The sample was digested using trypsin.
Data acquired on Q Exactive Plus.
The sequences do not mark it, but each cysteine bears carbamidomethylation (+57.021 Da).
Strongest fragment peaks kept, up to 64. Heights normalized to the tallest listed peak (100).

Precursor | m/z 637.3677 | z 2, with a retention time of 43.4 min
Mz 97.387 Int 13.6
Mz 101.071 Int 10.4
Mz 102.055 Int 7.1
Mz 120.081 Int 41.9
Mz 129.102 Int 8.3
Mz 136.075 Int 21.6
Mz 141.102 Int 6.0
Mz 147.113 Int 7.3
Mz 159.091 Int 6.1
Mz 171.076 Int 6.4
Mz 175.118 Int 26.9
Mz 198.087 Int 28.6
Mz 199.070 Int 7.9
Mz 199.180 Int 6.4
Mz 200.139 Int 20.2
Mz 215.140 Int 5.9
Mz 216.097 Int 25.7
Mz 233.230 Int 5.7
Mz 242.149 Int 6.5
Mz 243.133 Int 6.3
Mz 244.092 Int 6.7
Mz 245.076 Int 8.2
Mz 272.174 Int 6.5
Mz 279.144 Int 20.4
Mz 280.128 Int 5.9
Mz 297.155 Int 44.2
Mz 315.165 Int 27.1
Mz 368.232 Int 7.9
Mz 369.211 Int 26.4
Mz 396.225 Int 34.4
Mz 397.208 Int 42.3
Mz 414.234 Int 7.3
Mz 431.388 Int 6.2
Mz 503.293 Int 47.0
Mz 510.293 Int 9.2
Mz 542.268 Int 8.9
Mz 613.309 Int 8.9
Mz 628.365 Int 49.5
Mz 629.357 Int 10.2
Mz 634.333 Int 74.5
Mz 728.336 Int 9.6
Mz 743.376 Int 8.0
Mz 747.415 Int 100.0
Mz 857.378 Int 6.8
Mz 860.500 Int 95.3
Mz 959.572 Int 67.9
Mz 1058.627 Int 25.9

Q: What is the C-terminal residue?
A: Arginine, written R.

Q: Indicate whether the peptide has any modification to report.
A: No reportable modification.

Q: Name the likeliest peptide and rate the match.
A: QSVVILMGSLAR [very high, 99%]

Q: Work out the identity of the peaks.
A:
* 101.071 = a1
* 175.118 = y1
* 198.087 = b2-H2O
* 199.070 = b2-NH3
* 216.097 = b2
* 297.155 = b3-H2O
* 315.165 = b3
* 396.225 = b4-H2O
* 397.208 = b4-NH3
* 414.234 = b4
* 503.293 = y5
* 510.293 = b5-NH3
* 628.365 = parent-H2O^2
* 634.333 = y6
* 747.415 = y7
* 860.500 = y8
* 959.572 = y9
* 1058.627 = y10

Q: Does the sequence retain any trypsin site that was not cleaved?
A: None.

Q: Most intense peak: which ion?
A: m/z 747.415 is y7: the last 7 residues (LMGSLAR), charge 1+.

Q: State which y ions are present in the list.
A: y1, y5, y6, y7, y8, y9 and y10.

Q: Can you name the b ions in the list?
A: b2, b3 and b4.